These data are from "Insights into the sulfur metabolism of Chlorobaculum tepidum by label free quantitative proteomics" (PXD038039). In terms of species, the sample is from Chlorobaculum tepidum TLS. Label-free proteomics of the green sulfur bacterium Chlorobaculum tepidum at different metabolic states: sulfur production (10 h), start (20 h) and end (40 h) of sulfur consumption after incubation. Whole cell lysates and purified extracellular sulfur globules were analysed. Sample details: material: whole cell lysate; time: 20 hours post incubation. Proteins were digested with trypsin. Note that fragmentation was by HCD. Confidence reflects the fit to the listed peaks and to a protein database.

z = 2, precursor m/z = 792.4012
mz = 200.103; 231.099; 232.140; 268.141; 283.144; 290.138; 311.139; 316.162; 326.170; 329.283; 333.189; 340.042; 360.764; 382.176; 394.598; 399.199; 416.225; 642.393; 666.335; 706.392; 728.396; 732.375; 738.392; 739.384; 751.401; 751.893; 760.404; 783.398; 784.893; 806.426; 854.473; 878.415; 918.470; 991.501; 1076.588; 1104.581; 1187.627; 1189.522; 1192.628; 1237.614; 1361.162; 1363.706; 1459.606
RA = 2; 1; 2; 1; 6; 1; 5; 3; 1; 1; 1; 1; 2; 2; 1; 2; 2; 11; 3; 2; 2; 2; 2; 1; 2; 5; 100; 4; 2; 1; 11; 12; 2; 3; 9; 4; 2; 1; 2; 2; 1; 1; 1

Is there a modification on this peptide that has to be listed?
Modified: yes (oxidation on M10).

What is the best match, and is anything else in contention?
FYAQRPDLIM[Oxidation]TGR [very high, 99%]

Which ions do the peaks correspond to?
y2 +GR = 232.140, y3 +T = 333.189, y6 +LIM[Oxidation] = 706.392, y8 +PD = 918.470, b2 +FY = 311.139, b3 +A = 382.176, b5 +QR = 666.335, b7 +PD = 878.415, b8 +L = 991.501, b9 +I = 1104.581, y3-NH3 = 316.162, y4-CH4SO = 416.225, y6-CH4SO = 642.393, y8-CH4SO = 854.473, b10-CH4SO = 1187.627, a2 = 283.144, a9 = 1076.588, p-CH4SO++ = 760.404, p-H2O++ = 783.398, PDL internal = 326.170

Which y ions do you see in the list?
y2, y3, y6 and y8.

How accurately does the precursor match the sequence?
The calculated m/z equals 792.4036; accordingly, the error equals -3.0 ppm.

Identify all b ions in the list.
b2, b3, b5, b7, b8 and b9.